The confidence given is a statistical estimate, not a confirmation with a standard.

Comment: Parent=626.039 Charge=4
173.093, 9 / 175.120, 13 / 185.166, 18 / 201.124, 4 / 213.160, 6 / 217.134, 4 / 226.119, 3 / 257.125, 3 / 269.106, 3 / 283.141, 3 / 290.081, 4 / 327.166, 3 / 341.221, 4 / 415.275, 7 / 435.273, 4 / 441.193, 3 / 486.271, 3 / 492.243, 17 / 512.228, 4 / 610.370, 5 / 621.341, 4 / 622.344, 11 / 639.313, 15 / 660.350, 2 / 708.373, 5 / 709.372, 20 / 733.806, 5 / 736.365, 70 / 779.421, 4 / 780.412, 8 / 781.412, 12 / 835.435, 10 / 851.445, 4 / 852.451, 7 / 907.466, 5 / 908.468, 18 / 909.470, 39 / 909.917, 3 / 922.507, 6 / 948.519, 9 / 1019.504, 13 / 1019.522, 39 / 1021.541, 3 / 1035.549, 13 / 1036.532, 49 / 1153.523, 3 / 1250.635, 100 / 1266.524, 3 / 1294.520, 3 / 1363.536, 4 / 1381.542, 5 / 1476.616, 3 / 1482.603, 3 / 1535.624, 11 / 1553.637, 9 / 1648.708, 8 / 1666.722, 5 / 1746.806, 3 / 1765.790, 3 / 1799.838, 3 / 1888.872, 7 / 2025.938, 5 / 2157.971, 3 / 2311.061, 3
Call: ATATMHAAADDESGHSLVPFSTER, strong
Chemical formula: C104H161N31O39S
Theoretical neutral mass: 2500.1289 Da
Intensity explained: 33%
Backbone bonds with an ion: 11 of 23
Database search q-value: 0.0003
Protein match: DUF2252 domain-containing protein (SRIMR7_30725, A0ABY3Z9F6)
Protein positions: 377-400
Species: Streptomyces rimosus
Precursor neutral mass: 2500.127 Da
Assigned peaks:
173.093, 9 [b(2)] / 175.120, 13 [y(1)] / 185.166, 18 [?] / 201.124, 4 [?] / 213.160, 6 [?] / 217.134, 4 [?] / 226.119, 3 [b(3)-H2O] / 257.125, 3 [?] / 269.106, 3 [?] / 283.141, 3 [?] / 290.081, 4 [?] / 327.166, 3 [b(4)-H2O] / 341.221, 4 [?] / 415.275, 7 [?] / 435.273, 4 [?] / 441.193, 3 [int ATMH] / 486.271, 3 [?] / 492.243, 17 [y(4)] / 512.228, 4 [?] / 610.370, 5 [?] / 621.341, 4 [?] / 622.344, 11 [?] / 639.313, 15 [y(5)] / 660.350, 2 [?] / 708.373, 5 [?] / 709.372, 20 [?] / 733.806, 5 [b(15)^2] / 736.365, 70 [y(6)] / 779.421, 4 [?] / 780.412, 8 [?] / 781.412, 12 [?] / 835.435, 10 [y(7)] / 851.445, 4 [?] / 852.451, 7 [?] / 907.466, 5 [?] / 908.468, 18 [?] / 909.470, 39 [?] / 909.917, 3 [?] / 922.507, 6 [?] / 948.519, 9 [y(8)] / 1019.504, 13 [?] / 1019.522, 39 [?] / 1021.541, 3 [?] / 1035.549, 13 [y(9)] / 1036.532, 49 [?] / 1153.523, 3 [?] / 1250.635, 100 [?] / 1266.524, 3 [?] / 1294.520, 3 [?] / 1363.536, 4 [?] / 1381.542, 5 [?] / 1476.616, 3 [?] / 1482.603, 3 [?] / 1535.624, 11 [b(16)-H2O] / 1553.637, 9 [b(16)] / 1648.708, 8 [b(17)-H2O] / 1666.722, 5 [b(17)] / 1746.806, 3 [y(16)] / 1765.790, 3 [b(18)] / 1799.838, 3 [y(17)-H2O] / 1888.872, 7 [y(18)] / 2025.938, 5 [y(19)] / 2157.971, 3 [?] / 2311.061, 3 [y(22)-H2O]

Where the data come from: Sample origin: Streptomyces rimosus subsp. rimosus. Recorded for this sample: material: cells. enzyme=trypsin. Spectra from Q Exactive HF. Peaks come from MaxQuant's processed lists, in which most multiply charged fragments are given as 1+.